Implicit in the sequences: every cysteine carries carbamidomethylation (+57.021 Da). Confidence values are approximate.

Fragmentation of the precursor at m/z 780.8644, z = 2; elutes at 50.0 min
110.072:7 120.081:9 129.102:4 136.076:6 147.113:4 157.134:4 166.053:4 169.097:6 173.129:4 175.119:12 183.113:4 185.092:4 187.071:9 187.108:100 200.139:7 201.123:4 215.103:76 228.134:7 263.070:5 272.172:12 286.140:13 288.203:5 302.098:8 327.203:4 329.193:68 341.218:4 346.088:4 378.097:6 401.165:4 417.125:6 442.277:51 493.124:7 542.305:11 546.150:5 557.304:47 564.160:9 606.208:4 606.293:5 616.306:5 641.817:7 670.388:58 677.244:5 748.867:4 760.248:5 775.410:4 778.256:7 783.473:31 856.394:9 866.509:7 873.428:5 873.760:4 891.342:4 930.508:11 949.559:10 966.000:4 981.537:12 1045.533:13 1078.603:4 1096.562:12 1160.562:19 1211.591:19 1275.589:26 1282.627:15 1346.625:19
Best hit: DVADDDM[Oxidation]ILDIGPR (99%)
PTMs: oxidation on M7
Molecular formula: C64H105N17O26S
Precursor mass error: +0.3 ppm
Bond coverage: 12 of 13
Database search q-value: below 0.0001
From protein: Phosphoglycerate kinase (pgk, Q0KE56)
Organism: Cupriavidus necator
Order not shown by the fragments: D1-V2
Matched peaks:
m/z 175.119: y1
m/z 187.071: int. AD
m/z 187.108: a2
m/z 215.103: b2
m/z 263.070: int. DM[Oxidation]
m/z 272.172: y2
m/z 286.140: b3
m/z 302.098: int. ADD
m/z 329.193: y3
m/z 346.088: int. DDD
m/z 378.097: int. DDM[Oxidation]
m/z 401.165: b4
m/z 417.125: int. ADDD
m/z 442.277: y4
m/z 493.124: int. DDDM[Oxidation]
m/z 557.304: y5
m/z 670.388: y6
m/z 748.867: precursor-CH4SO²⁺
m/z 760.248: b7-H2O
m/z 778.256: b7
m/z 783.473: y7
m/z 866.509: y8-CH4SO
m/z 891.342: b8
m/z 930.508: y8
m/z 981.537: y9-CH4SO
m/z 1045.533: y9
m/z 1096.562: y10-CH4SO
m/z 1160.562: y10
m/z 1211.591: y11-CH4SO
m/z 1275.589: y11
m/z 1282.627: y12-CH4SO
m/z 1346.625: y12

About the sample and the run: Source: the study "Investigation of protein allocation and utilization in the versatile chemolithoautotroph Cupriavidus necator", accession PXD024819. In terms of species, the sample is from Cupriavidus necator H16. Experimental condition: strain: H16 (DSM 428); genome: GCA_000009285.2; material: whole cells; setting: chemostat steady state; medium: minimal medium, ammonium limitation (fructose carbon source); dilution rate: 0.20 per hour. Enzymatic digestion was performed using trypsin. Acquired on Q Exactive HF with HCD.